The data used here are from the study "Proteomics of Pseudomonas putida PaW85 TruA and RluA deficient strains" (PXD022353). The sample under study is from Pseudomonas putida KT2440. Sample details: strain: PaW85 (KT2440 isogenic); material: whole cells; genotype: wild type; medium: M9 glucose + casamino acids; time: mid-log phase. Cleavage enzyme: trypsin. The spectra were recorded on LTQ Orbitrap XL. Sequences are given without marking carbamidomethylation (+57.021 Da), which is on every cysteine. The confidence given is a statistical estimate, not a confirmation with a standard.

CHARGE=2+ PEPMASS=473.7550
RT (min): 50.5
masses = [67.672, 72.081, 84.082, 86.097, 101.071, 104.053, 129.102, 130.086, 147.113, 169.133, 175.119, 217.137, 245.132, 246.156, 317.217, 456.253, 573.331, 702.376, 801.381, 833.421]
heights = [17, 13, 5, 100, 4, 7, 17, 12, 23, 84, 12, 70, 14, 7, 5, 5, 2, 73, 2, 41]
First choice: LMEQQGIK
ID confidence: 0.99
Chemical formula: C40H71N11O13S | Matched intensity: 73% | Bonds covered: 5 of 7 | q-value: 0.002 | Taxon: Pseudomonas putida | Measured neutral mass: 945.495 Da
Peak annotations: Imm-K-17 (84.082); Imm-L/I (86.097); Imm-Q (101.071); Imm-M (104.053); y1-18 (129.102); y1-17 (130.086); y1 (147.113); a2 (217.137); b2 (245.132); y3 (317.217); y5 (573.331); y6 (702.376); y7 (833.421)